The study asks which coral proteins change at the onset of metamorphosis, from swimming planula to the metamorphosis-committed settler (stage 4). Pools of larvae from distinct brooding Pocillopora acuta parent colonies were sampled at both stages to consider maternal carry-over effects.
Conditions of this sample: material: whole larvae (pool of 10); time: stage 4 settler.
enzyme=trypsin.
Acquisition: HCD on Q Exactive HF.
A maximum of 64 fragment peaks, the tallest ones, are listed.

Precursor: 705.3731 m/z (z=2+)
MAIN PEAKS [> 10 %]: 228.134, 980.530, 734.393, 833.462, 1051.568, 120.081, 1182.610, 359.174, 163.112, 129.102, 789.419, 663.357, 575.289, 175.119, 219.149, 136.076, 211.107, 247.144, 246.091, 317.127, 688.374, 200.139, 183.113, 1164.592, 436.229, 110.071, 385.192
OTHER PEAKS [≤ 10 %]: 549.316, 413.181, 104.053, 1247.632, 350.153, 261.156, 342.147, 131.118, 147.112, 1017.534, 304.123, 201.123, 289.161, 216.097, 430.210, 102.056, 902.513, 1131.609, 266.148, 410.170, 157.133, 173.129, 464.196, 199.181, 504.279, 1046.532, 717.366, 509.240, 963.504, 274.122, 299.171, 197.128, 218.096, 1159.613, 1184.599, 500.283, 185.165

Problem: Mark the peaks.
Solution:
- y1, 175.119
- y2, 289.161
- y3, 436.229
- y4, 549.316
- y5, 663.357
- y6, 734.393
- y7, 833.462
- y8, 980.530
- y9, 1051.568
- y10, 1182.610
- b2, 228.134
- b3, 359.174
- b4, 430.210
- y6-17, 717.366
- y8-17, 963.504
- b2-17, 211.107
- b3-17, 342.147
- b4-17, 413.181
- a2, 200.139
- internal NM-28, 218.096
- internal FV-28, 219.149
- internal NM, 246.091
- internal FV, 247.144
- internal ANL, 299.171
- internal NMA, 317.127
- internal MAF, 350.153
- internal NMAF, 464.196
- immonium M, 104.053
- immonium F, 120.081

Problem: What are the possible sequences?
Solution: LNMAFVANLFNR
How sure: almost certain
Competing matches: n/a

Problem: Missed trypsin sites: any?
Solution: None.